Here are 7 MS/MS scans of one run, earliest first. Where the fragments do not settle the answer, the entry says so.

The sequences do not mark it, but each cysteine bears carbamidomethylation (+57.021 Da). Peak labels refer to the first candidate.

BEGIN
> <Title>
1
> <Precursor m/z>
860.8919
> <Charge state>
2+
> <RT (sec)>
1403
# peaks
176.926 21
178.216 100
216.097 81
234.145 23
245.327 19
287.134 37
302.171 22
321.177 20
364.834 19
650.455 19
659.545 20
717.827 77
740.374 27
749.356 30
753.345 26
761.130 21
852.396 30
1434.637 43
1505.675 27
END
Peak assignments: 234.15 is y2, 321.18 is y3, 749.36 is y7, 1434.64 is y13, 717.83 is y13++, 1505.68 is y14, 753.35 is y14++, 216.10 is b2, 287.13 is b3
What it could be:
  SQAPCANKDEADLSSK [good, 90%]
PTMs: only the fixed ones
From protein: Transmembrane protein 209 (TMEM209, Q96SK2)
Observed mass: 1719.769 Da

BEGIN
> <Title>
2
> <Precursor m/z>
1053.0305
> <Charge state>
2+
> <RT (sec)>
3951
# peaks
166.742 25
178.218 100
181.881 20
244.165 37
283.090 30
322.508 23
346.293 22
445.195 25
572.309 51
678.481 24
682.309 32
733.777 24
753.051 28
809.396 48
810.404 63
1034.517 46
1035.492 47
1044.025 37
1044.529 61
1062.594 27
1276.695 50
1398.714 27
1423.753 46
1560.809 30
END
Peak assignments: 1062.59 is y9, 1276.70 is y11, 1423.75 is y12, 1560.81 is y13, 682.31 is b6, 1044.03 is precursor-H2O++, 1044.53 is precursor-NH3++, 445.20 is internal-EDSL
What it could be:
  EKTDAHFVDVIKEDSLMK [tentative, 60%]
Observed mass: 2104.046 Da

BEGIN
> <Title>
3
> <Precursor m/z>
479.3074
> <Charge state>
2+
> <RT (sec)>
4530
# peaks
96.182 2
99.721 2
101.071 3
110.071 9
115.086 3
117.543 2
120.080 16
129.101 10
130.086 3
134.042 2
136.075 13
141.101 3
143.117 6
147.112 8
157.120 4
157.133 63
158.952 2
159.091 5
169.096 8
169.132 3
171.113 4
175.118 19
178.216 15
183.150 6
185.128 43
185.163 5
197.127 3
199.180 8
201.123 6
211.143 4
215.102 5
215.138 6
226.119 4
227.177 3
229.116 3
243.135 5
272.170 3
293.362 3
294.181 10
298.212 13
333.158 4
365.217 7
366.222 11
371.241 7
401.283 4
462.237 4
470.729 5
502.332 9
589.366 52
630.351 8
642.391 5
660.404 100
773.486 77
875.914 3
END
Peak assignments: 175.12 is y1, 401.28 is y3, 502.33 is y4, 589.37 is y5, 660.40 is y6, 773.49 is y7, 185.13 is b2, 298.21 is b3, 642.39 is y6-H2O, 157.13 is a2, 197.13 is internal-TI-H2O, 215.14 is internal-TI
What it could be:
  ALIASTILR [firm, 99%]
PTMs: none
From protein: Inositol 1,4,5-trisphosphate-gated calcium channel ITPR1 (ITPR1, Q14643)
Observed mass: 956.600 Da

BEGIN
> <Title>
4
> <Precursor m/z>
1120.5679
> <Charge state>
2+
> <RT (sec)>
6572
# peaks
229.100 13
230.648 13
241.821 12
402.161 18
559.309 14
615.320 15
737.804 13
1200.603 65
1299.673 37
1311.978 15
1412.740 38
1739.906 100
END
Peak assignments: 615.32 is y6, 1200.60 is y12, 1299.67 is y13, 1412.74 is y14, 1739.91 is y17, 402.16 is b4, 229.10 is internal-PM
What it could be:
  NASEVPMVLVGTQDAISAANPR [good, 90%]
PTMs: none
From protein: Arf-GAP with GTPase, ANK repeat and PH domain-containing protein 3 (AGAP3, Q96P47)
Observed mass: 2239.121 Da

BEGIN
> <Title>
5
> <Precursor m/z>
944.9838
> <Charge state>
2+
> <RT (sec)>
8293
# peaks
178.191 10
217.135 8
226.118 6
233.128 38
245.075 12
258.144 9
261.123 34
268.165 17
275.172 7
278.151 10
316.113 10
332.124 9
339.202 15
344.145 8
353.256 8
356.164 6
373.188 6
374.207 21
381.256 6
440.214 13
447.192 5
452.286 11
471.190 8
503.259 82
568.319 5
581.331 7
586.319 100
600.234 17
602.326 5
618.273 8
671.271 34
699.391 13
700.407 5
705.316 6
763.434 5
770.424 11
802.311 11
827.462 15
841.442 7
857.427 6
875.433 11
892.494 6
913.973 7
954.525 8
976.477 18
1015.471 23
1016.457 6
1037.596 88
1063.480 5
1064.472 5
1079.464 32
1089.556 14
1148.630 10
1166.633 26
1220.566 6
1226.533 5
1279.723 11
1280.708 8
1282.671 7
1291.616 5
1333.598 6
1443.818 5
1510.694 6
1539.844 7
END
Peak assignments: 275.17 is y2, 586.32 is y5, 827.46 is y8, 1037.60 is y10, 1166.63 is y11, 1279.72 is y12, 1539.84 is y14, 770.42 is y14++, 447.19 is b4, 258.14 is y2-NH3, 1148.63 is y11-H2O, 332.12 is b3-H2O, 705.32 is b6-H2O, 268.17 is internal-PLG, 339.20 is internal-PLGA, 374.21 is internal-PYL, 440.21 is internal-PDVQ, 452.29 is internal-PLGAI
What it could be:
  DSFPYLEPLGAIPDVQK [firm, 99%]
PTMs: none
From protein: Inactive phospholipase C-like protein 1 (PLCL1, Q15111)
Observed mass: 1887.953 Da

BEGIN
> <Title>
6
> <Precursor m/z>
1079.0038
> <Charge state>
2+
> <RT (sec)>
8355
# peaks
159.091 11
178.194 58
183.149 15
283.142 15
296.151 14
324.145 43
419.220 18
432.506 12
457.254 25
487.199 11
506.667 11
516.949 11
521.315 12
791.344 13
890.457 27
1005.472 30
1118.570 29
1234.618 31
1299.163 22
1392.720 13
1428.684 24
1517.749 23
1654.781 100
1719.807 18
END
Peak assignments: 890.46 is y8, 1005.47 is y9, 1118.57 is y10, 1428.68 is y12, 1654.78 is y14, 159.09 is immonium W
What it could be:
  GATSWPEFYIDQLNSMAAR [good, 90%]
PTMs: none
From protein: Disheveled-associated activator of morphogenesis 1 (DAAM1, Q9Y4D1)
Observed mass: 2155.993 Da

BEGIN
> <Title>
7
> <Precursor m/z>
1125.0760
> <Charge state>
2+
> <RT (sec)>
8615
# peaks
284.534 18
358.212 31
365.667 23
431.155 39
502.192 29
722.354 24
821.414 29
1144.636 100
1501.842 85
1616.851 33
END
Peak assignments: 358.21 is y3, 722.35 is y6, 821.41 is y7, 1144.64 is y10, 1501.84 is y13, 1616.85 is y14, 431.16 is b4-H2O, 502.19 is b5-H2O
What it could be:
  EGFDALDPFIPILVSNYNPK [good, 90%]
PTMs: none
From protein: Small ribosomal subunit protein mS29 (DAP3, P51398)
Observed mass: 2248.137 Da

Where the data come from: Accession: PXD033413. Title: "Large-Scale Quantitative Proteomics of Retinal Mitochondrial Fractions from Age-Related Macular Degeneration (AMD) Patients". The biological material was derived from Homo sapiens. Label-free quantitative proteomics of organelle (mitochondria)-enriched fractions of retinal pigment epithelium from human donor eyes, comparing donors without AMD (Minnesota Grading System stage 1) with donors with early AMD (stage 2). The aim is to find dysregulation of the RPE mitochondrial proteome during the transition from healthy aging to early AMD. Experimental condition: material: retinal pigment epithelium, organelle-enriched fraction; clinical group: no AMD (Minnesota Grading System stage 1). The protein sample was treated with trypsin for digestion. Spectra were acquired on Orbitrap Fusion Lumos.